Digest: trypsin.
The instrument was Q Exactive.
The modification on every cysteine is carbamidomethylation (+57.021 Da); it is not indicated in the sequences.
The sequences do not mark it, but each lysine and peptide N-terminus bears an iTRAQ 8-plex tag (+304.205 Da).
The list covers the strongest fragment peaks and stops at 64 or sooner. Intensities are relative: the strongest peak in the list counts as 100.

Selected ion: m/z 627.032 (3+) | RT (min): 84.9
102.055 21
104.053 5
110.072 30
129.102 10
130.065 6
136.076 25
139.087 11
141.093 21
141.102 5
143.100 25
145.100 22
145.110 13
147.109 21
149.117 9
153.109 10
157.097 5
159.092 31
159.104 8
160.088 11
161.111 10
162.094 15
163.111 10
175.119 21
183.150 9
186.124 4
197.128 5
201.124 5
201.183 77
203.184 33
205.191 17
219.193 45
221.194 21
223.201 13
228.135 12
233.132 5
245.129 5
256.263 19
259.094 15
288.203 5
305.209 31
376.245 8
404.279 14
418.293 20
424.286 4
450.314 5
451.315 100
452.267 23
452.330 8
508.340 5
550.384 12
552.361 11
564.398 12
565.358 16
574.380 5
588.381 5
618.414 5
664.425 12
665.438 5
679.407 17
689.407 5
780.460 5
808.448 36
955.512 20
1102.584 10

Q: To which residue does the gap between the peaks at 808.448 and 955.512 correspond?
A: Subtraction gives 147.064, which matches the residue mass of phenylalanine (F) (147.068).

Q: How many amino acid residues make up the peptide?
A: Length: 10 residues.

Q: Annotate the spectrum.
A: y1 = 451.315, b4 = 808.448, tag ion = 305.209, imm(E) = 102.055, b5 = 955.512, b3 = 679.407, b2 = 565.358, y2 = 550.384, y3 = 664.425, b6 = 1102.584, a1 = 424.286

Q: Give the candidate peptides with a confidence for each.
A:
  FLNEFFLNVK	98%

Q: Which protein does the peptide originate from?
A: Cysteine--tRNA ligase, cytoplasmic (CARS1, P49589), residues 458 to 467.

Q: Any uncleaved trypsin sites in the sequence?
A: It has none.